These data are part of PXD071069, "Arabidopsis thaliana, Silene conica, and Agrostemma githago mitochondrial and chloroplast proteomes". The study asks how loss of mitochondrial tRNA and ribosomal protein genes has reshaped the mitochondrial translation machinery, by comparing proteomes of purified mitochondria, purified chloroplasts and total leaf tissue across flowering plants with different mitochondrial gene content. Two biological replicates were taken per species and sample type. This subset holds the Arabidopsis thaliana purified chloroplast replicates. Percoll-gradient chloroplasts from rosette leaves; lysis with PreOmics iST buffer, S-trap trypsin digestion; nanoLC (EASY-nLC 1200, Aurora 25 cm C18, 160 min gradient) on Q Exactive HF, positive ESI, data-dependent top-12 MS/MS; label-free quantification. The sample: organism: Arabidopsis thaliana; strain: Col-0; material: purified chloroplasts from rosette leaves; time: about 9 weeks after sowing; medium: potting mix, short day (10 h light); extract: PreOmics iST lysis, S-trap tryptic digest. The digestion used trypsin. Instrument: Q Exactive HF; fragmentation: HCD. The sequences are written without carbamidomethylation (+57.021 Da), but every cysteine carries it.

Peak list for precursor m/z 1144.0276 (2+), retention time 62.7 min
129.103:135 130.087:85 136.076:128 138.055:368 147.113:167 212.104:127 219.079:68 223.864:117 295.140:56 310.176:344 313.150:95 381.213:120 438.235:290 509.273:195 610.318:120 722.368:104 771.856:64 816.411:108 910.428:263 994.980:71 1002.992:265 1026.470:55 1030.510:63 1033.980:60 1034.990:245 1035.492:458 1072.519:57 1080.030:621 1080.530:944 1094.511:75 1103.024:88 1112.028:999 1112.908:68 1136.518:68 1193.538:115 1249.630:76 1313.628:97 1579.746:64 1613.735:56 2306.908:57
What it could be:
#1 AM[+15.9949]PNTLM[+15.9949]FRPADGNETAGAYK	0.90
Elemental formula: C97H151N27O33S2 | Monoisotopic mass: 2286.0409 Da | Mass error: -0.1 ppm
Annotated peaks:
129.103 135 y1-H2O
130.087 85 y1-NH3
136.076 128 imm(Y)
138.055 368 ?
147.113 167 y1
212.104 127 ?
219.079 68 b2
223.864 117 ?
295.140 56 PNT-H2O internal
310.176 344 y2
313.150 95 PNT internal
381.213 120 y3
438.235 290 y4
509.273 195 y5
610.318 120 y6
722.368 104 ?
771.856 64 ?
816.411 108 ?
910.428 263 y9
994.980 71 ?
1002.992 265 y19-CH4SO^2+
1026.470 55 y19-NH3^2+
1030.510 63 b9-CH4SO
1033.980 60 ?
1034.990 245 y19^2+
1035.492 458 y19^2+ isotope
1072.519 57 ?
1080.030 621 ?
1080.530 944 ?
1094.511 75 b9
1103.024 88 ?
1112.028 999 p-CH4SO^2+
1112.908 68 ?
1136.518 68 ?
1193.538 115 y12
1249.630 76 ?
1313.628 97 b12-CH4SO
1579.746 64 y15-CH4SO
1613.735 56 b15-CH4SO
2306.908 57 ?